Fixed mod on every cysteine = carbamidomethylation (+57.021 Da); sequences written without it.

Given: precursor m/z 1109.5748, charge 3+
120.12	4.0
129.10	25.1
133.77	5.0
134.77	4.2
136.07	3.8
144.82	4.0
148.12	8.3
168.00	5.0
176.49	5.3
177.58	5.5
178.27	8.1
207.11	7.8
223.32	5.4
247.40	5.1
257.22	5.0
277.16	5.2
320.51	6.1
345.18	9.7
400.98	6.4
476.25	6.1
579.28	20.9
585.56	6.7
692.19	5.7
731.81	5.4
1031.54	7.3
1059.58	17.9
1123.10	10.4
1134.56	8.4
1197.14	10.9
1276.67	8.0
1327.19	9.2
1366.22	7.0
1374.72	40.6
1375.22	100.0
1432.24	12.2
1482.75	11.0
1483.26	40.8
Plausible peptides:
  AYKTDPTSAFGGIIAFNRELDAETAQAIISR (0.60)
Precursor neutral mass: 3325.703 Da
Interpreted peaks: y10 (1059.58), y21^2+ (1123.10), y26^2+ (1374.72), y27^2+ (1432.24), y28^2+ (1482.75), y29^3+ (1031.54), b5 (579.28), b21^2+ (1134.56), y26-17^2+ (1366.22), a2 (207.11), KTD internal (345.18), imm Y (136.07), y26^2+ isotope (1375.22)

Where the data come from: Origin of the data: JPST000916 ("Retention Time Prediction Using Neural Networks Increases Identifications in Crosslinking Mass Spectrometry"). The sample originates from Escherichia coli. E. coli K-12 lysate SEC-fractionated, crosslinked with DSS, pooled, reduced/alkylated, LysC/trypsin digested, SCX and hSAX fractionated; nano-RP C18 50 cm LC, Q Exactive HF (or Fusion Lumos), top10 stepped-HCD, precursors z=3-6. Conditions of this sample: material: Fanconi anaemia monoubiquitin ligase complex; extract: SCX fractionation; fraction: SCX 25 to 28. Proteins were cut into peptides with trypsin.